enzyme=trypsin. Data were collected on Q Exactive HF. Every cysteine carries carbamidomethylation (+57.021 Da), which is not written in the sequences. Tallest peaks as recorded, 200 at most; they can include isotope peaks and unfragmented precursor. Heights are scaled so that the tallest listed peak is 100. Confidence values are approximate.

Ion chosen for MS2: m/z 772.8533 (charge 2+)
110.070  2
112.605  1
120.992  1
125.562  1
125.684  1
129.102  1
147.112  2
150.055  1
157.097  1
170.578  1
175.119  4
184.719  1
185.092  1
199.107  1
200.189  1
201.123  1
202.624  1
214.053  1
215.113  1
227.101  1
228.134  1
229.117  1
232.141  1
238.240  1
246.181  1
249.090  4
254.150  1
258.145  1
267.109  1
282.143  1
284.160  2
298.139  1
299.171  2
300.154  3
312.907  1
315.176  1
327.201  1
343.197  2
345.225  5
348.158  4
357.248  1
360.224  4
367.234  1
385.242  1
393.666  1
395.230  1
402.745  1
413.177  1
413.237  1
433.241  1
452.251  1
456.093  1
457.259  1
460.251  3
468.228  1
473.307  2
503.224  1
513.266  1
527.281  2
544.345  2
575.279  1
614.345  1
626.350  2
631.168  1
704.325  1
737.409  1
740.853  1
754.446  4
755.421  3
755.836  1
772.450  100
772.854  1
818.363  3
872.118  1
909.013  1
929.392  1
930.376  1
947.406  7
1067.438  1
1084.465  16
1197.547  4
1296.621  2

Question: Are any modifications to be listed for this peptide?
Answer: Yes, specifically oxidation on M2.

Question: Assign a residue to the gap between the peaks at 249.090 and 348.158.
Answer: Observed 99.068, residue mass 99.068, matched to valine (V).

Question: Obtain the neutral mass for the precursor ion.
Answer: 1543.692 Da, where the mass equals 2 times (m/z − 1.00728).

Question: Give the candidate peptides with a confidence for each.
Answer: TM(+15.99)VIHENEDDLGR (confidence 0.99)

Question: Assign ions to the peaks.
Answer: 110.070 Imm-H, 175.119 y1, 185.092 b2-64, 201.123 int DL-28, 215.113 y2-17, 229.117 int DL, 232.141 y2, 249.090 b2, 267.109 int HE, 284.160 b3-64, 345.225 y3, 348.158 b3, 460.251 y4, 575.279 y5, 704.325 y6, 740.853 prec-64^2+, 772.854 prec^2+, 818.363 y7, 929.392 y8-18, 930.376 y8-17, 947.406 y8, 1067.438 b9-18, 1084.465 y9, 1197.547 y10, 1296.621 y11

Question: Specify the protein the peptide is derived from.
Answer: Superoxide dismutase [Cu-Zn] (SOD, Q01137), residues 115 to 127; number of other genes with the same peptide: 2.